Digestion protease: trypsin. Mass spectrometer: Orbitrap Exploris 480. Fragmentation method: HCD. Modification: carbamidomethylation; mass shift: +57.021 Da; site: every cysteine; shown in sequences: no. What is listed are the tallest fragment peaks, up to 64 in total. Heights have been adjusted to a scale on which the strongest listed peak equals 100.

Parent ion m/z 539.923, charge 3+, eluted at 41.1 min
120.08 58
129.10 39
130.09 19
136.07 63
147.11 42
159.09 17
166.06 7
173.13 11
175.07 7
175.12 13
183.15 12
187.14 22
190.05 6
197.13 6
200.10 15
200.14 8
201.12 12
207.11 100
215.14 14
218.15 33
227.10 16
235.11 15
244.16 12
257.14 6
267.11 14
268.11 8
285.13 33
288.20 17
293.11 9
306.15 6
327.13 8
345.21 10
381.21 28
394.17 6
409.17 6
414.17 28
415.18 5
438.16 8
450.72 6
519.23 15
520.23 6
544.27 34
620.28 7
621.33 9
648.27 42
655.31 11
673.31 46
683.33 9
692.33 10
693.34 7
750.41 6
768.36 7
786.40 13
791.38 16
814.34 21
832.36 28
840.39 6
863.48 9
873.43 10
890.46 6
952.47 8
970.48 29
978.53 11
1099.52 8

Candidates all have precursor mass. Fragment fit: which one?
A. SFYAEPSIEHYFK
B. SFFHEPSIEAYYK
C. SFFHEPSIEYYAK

Best fit: C
The b and y ion matches total 3 for A, 12 for B and 14 for C.

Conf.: confident, 99%
Explained peaks: a2 (207.11); immonium Y (136.07); immonium F (120.08); y5 (673.31); y1 (147.11); b5 (648.27); y1-H2O (129.10); y4 (544.27); internal FH (285.13); y2 (218.15); y8 (970.48); internal FHE (414.17); y3 (381.21); b7 (832.36); b7-H2O (814.34); y1-NH3 (130.09); internal EP (227.10); b4 (519.23); b2 (235.11); internal HE (267.11); y6 (786.40); y2-NH3 (201.12); y5-H2O (655.31); y11²⁺ (692.33); y7 (873.43); internal EY (293.11); y11-H2O²⁺ (683.33); internal YY (327.13); y8-H2O (952.47); y9 (1099.52); y2-H2O (200.14); a5 (620.28); internal FH-CO (257.14)